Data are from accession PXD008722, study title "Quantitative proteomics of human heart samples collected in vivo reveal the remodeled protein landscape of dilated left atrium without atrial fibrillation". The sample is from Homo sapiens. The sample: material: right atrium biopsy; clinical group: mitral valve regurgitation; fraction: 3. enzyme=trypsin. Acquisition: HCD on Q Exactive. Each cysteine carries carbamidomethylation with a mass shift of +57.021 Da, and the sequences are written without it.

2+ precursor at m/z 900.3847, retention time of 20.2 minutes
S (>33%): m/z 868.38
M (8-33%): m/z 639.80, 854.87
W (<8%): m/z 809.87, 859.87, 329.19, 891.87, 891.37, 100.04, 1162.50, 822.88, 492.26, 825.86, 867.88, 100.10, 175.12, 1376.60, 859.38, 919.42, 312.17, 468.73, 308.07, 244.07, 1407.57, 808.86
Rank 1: M(ox)CVDVNECQRYPGR - 90%
PTMs: oxidation on M1
Molecular formula: C71H114N24O25S3
Source protein: Fibulin-1 (FBLN1, P23142)
Location: 396-409
Neutral mass: 1798.755 Da
Residues whose order the peaks leave open: M1-C2, V3-D4, V5-E7, C8-R10, P12-G13
Identified fragments: 175.12 is y1; 244.07 is b2-CH4SO; 308.07 is b2; 312.17 is y3-NH3; 329.19 is y3; 468.73 is y7^2+; 492.26 is y4; 639.80 is y10^2+; 868.38 is precursor-CH4SO^2+; 891.37 is precursor-H2O^2+; 891.87 is precursor-NH3^2+; 919.42 is y7-NH3; 1162.50 is y9-NH3; 1376.60 is y11-NH3; 1407.57 is b11-CH4SO